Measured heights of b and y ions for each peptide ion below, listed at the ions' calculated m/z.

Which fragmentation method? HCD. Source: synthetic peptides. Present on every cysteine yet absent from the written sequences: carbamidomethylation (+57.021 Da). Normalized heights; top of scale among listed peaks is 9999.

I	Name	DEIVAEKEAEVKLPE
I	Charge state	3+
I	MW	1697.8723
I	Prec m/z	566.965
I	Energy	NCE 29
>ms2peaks
    148.060(8525) (y1)
    245.077(9999) (b2)
    245.113(9115) (y2)
    358.161(2539) (b3)
    457.229(555) (b4)
    486.292(543) (y4)
    521.793(730) (y9++)
    586.314(1227) (y10++)
    621.832(5385) (y11++)
    671.367(6498) (y12++)
    714.403(665) (y6)
    727.909(4016) (y13++)
    776.417(1979) (b14++)
    785.440(666) (y7)
    914.483(648) (y8)
    985.484(1761) (b9)
//

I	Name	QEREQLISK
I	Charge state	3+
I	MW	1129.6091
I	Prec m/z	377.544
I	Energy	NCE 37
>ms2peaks
    147.113(4631) (y1)
    174.118(88) (y3++)
    207.608(63) (b3++)
    234.145(9999) (y2)
    258.108(209) (b2)
    272.130(208) (b4++)
    336.159(166) (b5++)
    347.229(1869) (y3)
    392.701(35) (b6++)
    414.210(633) (b3)
    437.261(39) (y7++)
    460.313(303) (y4)
    501.783(50) (y8++)
    543.252(5512) (b4)
    671.311(475) (b5)
    784.395(122) (b6)
//

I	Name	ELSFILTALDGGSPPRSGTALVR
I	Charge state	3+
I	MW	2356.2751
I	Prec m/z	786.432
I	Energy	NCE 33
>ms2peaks
    175.119(1920) (y1)
    243.134(1665) (b2)
    330.166(1565) (b3)
    477.234(965) (b4)
    527.312(1649) (y10++)
    590.318(547) (b5)
    599.339(469) (y12++)
    627.849(6220) (y13++)
    685.363(2658) (y14++)
    741.905(3029) (y15++)
    777.423(4895) (y16++)
    827.944(8027) (b16++)
    827.947(8027) (y17++)
    875.487(743) (b8)
    884.489(9999) (y18++)
    941.031(3513) (y19++)
    950.494(420) (b19++)
    1014.565(1374) (y20++)
    1058.081(2408) (y21++)
//

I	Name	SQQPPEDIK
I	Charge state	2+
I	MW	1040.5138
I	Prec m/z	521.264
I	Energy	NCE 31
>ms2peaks
    147.113(296) (y1)
    216.098(4509) (b2)
    260.197(1190) (y2)
    301.163(177) (y5++)
    344.156(1247) (b3)
    349.690(225) (y6++)
    375.224(212) (y3)
    504.266(207) (y4)
    601.319(1571) (y5)
    698.372(9999) (y6)
    826.430(798) (y7)
    895.416(202) (b8)
//

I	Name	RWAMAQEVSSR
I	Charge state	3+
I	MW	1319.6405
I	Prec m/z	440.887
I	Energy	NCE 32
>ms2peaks
    175.095(183) (y3++)
    175.119(3635) (y1)
    224.629(277) (y4++)
    262.151(1174) (y2)
    273.136(185) (b4++)
    308.655(493) (b5++)
    343.188(492) (b2)
    349.183(8661) (y3)
    414.225(5424) (b3)
    448.251(8339) (y4)
    530.256(391) (b9++)
    545.265(9999) (b4)
    577.294(7631) (y5)
    616.302(6035) (b5)
    705.353(1618) (y6)
    744.361(2766) (b6)
    776.390(760) (y7)
    873.404(1781) (b7)
//

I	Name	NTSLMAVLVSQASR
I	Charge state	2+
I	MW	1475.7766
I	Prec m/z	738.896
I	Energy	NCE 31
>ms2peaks
    175.119(1051) (y1)
    216.098(5849) (b2)
    262.151(822) (y2)
    303.130(942) (b3)
    333.188(908) (y3)
    416.214(1385) (b4)
    461.247(1254) (y4)
    547.254(646) (b5)
    548.279(5815) (y5)
    618.292(1417) (b6)
    647.347(6362) (y6)
    717.360(1102) (b7)
    760.431(9677) (y7)
    830.444(331) (b8)
    859.500(6943) (y8)
    929.512(203) (b9)
    930.537(9999) (y9)
    1061.577(8886) (y10)
    1174.661(2330) (y11)
    1261.693(3408) (y12)
//

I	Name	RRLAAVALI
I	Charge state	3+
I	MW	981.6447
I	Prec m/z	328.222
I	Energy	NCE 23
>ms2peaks
    132.102(2470) (y1)
    245.186(195) (y2)
    284.688(165) (b5++)
    334.222(1337) (b6++)
    369.740(9999) (b7++)
    426.282(6244) (b8++)
    667.436(238) (b6)
    738.473(1769) (b7)
//